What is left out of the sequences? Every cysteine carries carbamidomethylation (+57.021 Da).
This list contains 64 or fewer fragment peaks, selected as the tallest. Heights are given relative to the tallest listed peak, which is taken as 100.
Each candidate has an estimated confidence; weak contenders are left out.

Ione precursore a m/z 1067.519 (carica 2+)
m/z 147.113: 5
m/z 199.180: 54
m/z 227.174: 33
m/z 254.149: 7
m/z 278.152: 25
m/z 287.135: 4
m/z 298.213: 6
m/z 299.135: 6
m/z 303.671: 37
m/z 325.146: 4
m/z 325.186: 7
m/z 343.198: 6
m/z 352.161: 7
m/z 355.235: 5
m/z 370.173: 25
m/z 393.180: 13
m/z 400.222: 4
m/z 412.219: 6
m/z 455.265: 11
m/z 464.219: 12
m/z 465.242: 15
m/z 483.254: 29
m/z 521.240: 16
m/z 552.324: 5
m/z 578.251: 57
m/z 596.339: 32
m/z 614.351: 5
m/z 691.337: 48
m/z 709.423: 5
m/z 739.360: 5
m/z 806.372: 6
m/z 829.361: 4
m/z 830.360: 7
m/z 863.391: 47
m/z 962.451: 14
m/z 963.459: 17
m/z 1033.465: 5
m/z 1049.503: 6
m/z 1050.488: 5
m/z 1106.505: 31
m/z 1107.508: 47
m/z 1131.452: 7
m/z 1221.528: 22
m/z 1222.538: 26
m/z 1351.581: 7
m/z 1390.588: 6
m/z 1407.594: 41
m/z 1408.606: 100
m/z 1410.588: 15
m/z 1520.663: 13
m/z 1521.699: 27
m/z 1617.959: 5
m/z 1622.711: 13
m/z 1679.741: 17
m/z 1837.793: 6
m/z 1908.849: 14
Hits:
  IIAGTGTIGEDGSVGDIGGADMK (0.99)
Modified residues: none
Calculated mass: 2133.0260 Da
Intensity explained: 54%
Species: Streptococcus mutans
Stretches of unproven order: T5-T7, G9-E10
Fragment annotation: 578.251: y6, 199.180: a2, 691.337: y7, 863.391: y9, 1407.594: y15, 227.174: b2, 596.339: b7-18, 1106.505: y12, 1222.538: y13+i, 278.152: y2, 1221.528: y13, 521.240: y5, 962.451: y10, 393.180: y3, 1520.663: y16, 464.219: y4, 343.198: internal IAGT, 298.213: b3, 806.372: y8, 1390.588: y15-17, 1049.503: y11, 147.113: y1, 614.351: b7, 709.423: b8-18, 355.235: b4, 287.135: internal AGTG

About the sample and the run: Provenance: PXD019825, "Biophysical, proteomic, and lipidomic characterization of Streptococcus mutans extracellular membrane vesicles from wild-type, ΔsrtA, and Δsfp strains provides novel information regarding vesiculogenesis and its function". Origin (species): Streptococcus mutans serotype C. Digestion protease: trypsin. Note that the instrument was Q Exactive HF.